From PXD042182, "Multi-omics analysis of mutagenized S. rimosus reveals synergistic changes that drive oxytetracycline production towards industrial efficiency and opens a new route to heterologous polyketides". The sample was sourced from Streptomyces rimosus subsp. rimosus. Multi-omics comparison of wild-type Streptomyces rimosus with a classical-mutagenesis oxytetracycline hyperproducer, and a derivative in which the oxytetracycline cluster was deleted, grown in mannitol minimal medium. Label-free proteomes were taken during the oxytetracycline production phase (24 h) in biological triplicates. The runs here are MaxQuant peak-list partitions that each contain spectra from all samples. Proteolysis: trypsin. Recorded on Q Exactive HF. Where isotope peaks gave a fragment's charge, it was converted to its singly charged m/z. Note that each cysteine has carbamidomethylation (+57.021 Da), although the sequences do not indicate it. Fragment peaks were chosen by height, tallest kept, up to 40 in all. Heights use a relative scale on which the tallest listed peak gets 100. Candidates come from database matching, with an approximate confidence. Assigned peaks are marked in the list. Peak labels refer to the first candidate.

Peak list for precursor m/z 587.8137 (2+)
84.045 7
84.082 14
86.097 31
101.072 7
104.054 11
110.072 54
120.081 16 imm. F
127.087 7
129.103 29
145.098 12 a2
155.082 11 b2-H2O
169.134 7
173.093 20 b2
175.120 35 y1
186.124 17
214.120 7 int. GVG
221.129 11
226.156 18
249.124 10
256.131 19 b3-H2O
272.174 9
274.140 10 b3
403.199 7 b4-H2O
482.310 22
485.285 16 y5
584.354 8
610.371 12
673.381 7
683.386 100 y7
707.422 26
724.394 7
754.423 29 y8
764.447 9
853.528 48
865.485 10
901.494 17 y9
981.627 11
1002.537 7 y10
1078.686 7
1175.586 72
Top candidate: TATFAPTPGVGR [secure, 99%]
Calculated monoisotopic mass: 1173.6142 Da
Matched intensity: 39%
Bonds covered: 6 of 11
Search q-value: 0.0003
Order not shown by the fragments: T1-A2, P6-T7, P8-G11